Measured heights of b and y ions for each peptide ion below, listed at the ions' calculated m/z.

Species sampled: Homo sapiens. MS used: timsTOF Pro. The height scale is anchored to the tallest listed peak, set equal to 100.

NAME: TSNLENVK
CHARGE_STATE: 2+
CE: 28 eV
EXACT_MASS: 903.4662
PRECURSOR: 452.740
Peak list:
(246.181,37) (y2);
(360.224,36) (y3);
(416.214,13) (b4);
(489.267,79) (y4);
(545.257,37) (b5);
(602.351,54) (y5);
(659.299,23) (b6);
(716.394,100) (y6);
(803.426,44) (y7)
END

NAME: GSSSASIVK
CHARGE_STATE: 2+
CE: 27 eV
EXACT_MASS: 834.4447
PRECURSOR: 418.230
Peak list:
(359.265,68) (y3);
(446.297,92) (y4);
(517.334,100) (y5);
(604.366,60) (y6);
(691.398,68) (y7);
(778.430,54) (y8)
END

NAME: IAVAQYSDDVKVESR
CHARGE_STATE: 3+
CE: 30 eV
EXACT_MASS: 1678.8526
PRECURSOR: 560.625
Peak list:
(284.197,11) (b3);
(391.194,39) (y3);
(490.262,99) (y4);
(517.759,33) (y9++);
(599.291,100) (y10++);
(618.357,56) (y5);
(663.320,53) (y11++);
(698.839,75) (y12++);
(717.425,27) (y6);
(748.373,51) (y13++);
(783.892,52) (y14++);
(832.452,48) (y7);
(947.479,23) (y8);
(1034.511,38) (y9);
(1197.575,27) (y10)
END

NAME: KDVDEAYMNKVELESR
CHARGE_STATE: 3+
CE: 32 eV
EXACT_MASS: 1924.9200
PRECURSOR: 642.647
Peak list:
(262.151,47) (y2);
(391.194,47) (y3);
(430.745,77) (y7++);
(487.767,88) (y8++);
(504.278,57) (y4);
(553.287,67) (y9++);
(633.320,100) (y5);
(634.819,60) (y10++);
(658.304,88) (b6);
(711.832,14) (b12++);
(732.389,51) (y6);
(734.859,56) (y12++);
(792.372,65) (y13++);
(821.368,68) (b7);
(841.906,51) (y14++);
(860.484,37) (y7);
(876.411,28) (b15++);
(899.420,67) (y15++);
(952.408,28) (b8);
(974.527,45) (y8);
(1066.451,34) (b9);
(1105.567,33) (y9);
(1268.630,62) (y10)
END

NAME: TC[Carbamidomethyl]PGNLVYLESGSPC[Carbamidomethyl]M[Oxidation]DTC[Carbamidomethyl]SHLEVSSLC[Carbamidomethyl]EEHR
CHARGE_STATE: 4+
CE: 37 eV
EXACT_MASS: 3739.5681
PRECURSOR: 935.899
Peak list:
(730.294,52) (y5);
(742.355,59) (b7);
(905.419,61) (b8);
(1018.503,45) (b9);
(1133.453,100) (y18++);
(1147.545,67) (b10);
(1181.980,78) (y19++);
(1225.496,68) (y20++);
(1254.006,56) (y21++);
(1291.599,67) (b12);
(1378.631,61) (b13)
END

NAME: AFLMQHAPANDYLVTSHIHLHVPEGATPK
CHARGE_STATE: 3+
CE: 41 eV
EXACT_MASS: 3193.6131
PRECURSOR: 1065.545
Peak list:
(332.197,87) (b3);
(602.314,63) (y6);
(699.367,94) (y7);
(728.355,100) (b6);
(798.436,74) (y8);
(799.392,97) (b7);
(861.968,48) (y16++);
(1074.028,67) (b19++);
(1199.100,70) (b21++)
END

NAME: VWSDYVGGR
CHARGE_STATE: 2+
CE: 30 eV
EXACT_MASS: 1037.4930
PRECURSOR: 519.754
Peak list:
(286.155,10) (b2);
(289.162,20) (y3);
(388.230,16) (y4);
(488.214,5) (b4);
(551.294,39) (y5);
(651.277,5) (b5);
(666.321,9) (y6);
(753.353,100) (y7);
(939.432,30) (y8)
END

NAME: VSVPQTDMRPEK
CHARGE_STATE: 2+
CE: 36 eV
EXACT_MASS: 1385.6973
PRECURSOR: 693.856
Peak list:
(276.155,22) (y2);
(373.208,24) (y3);
(529.309,19) (y4);
(612.335,20) (b6);
(660.350,22) (y5);
(727.362,13) (b7);
(775.377,9) (y6);
(858.403,10) (b8);
(876.424,24) (y7);
(1004.483,30) (y8);
(1101.536,100) (y9)
END

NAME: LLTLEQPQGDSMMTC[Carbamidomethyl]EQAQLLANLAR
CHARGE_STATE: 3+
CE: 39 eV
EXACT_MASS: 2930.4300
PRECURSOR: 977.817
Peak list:
(246.156,74) (y2);
(328.223,59) (b3);
(359.240,44) (y3);
(473.283,33) (y4);
(544.320,100) (y5);
(570.350,43) (b5);
(657.404,42) (y6);
(693.862,74) (y12++);
(698.408,59) (b6);
(744.385,53) (y13++);
(770.488,54) (y7);
(898.547,43) (y8);
(969.584,41) (y9);
(980.541,23) (b9);
(1097.643,49) (y10);
(1117.522,45) (y20++);
(1182.600,51) (b11);
(1226.685,51) (y11);
(1246.072,38) (y22++);
(1302.614,75) (y23++);
(1313.641,28) (b12);
(1386.716,18) (y12);
(1545.729,32) (b14)
END

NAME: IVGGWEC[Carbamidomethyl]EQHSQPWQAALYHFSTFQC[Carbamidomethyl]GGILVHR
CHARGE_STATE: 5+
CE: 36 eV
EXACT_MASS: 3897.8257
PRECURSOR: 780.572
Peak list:
(312.178,70) (y2);
(347.722,67) (y6++);
(376.232,52) (y7++);
(411.246,40) (y3);
(520.277,43) (y9++);
(524.330,100) (y4);
(637.414,26) (y5);
(642.325,47) (b6);
(694.436,34) (y6);
(706.307,41) (b12++);
(751.457,37) (y7);
(802.355,42) (b7);
(847.873,75) (b14++);
(911.446,42) (y15++);
(911.488,52) (y8);
(947.420,23) (b16++);
(967.988,55) (y16++);
(1003.507,34) (y17++);
(1039.026,45) (y18++);
(1039.547,40) (y9);
(1103.055,53) (y19++);
(1189.542,60) (b20++);
(1244.621,24) (y21++);
(1287.663,4) (y11);
(1374.695,4) (y12);
(1521.763,29) (y13)
END

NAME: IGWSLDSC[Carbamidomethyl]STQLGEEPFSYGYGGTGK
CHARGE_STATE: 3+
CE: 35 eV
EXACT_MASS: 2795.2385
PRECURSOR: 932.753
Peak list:
(362.203,64) (y4);
(419.225,47) (y5);
(557.308,64) (b5);
(567.267,77) (y11++);
(639.310,44) (y7);
(724.820,100) (y14++);
(759.367,38) (b7);
(802.373,64) (y8);
(919.398,51) (b8);
(1006.430,45) (b9);
(1133.526,53) (y11);
(1348.620,48) (b12);
(1448.633,39) (y14)
END

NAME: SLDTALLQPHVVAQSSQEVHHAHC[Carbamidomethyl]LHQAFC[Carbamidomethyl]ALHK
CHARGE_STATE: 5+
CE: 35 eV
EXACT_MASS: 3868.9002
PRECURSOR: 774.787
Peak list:
(316.150,97) (b3);
(468.293,73) (y4);
(556.277,100) (y9++);
(588.325,69) (b11++);
(628.324,87) (y5);
(775.392,40) (y6);
(842.462,45) (b8);
(846.429,55) (y7);
(974.488,53) (y8);
(983.475,78) (y16++);
(1111.547,30) (y9)
END